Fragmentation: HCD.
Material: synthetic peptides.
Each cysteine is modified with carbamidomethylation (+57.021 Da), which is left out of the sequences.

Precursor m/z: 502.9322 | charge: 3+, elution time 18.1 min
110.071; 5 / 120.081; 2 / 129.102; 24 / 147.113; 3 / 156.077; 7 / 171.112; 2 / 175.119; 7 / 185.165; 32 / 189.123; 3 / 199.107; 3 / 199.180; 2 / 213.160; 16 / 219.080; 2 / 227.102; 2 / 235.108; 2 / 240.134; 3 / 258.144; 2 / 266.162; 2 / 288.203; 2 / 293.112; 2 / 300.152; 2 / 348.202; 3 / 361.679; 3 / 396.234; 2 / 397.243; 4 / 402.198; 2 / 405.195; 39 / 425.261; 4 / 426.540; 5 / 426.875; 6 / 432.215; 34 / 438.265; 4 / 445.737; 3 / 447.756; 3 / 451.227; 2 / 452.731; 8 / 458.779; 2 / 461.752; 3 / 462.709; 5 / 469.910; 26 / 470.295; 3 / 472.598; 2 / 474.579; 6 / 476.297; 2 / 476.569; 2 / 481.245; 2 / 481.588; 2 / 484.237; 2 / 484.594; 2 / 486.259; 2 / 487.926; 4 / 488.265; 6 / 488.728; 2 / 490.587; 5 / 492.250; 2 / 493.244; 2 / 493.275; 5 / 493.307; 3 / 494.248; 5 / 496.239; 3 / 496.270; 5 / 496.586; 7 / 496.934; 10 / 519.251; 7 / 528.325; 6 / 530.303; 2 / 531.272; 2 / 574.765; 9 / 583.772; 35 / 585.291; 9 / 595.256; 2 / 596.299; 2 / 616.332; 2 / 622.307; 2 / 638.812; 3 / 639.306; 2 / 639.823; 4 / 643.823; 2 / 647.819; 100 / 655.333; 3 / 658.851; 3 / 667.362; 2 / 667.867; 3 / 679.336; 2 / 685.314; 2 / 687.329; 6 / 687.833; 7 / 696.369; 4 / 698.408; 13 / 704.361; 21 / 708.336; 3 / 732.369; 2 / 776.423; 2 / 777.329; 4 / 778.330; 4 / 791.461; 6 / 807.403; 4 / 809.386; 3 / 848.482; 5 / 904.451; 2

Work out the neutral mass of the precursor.
It comes to 1505.775 Da, via (m/z − 1.00728) × 3.

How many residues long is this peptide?
Its length is 12 residues.

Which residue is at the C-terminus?
Arginine (R)

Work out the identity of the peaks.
{"175.119": "y1", "288.203": "y2", "425.261": "y3", "585.291": "y4", "361.679": "y5++", "809.386": "y6", "405.195": "y6++", "462.709": "y7++", "519.251": "y8++", "583.772": "y9++", "647.819": "y10++", "432.215": "y10+++", "704.361": "y11++", "469.910": "y11+++", "213.160": "b2", "470.295": "b4", "698.408": "b6", "461.752": "b8++", "574.765": "y9-H2O++", "638.812": "y10-H2O++", "639.306": "y10-NH3++", "185.165": "a2", "496.934": "p-H2O+++", "240.134": "int. KE-H2O", "258.144": "int. KE", "486.259": "int. KEID", "110.071": "imm H"}

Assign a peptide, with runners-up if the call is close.
VLKEIDSHCHLR
Confidence: 0.99
Alternatives: none found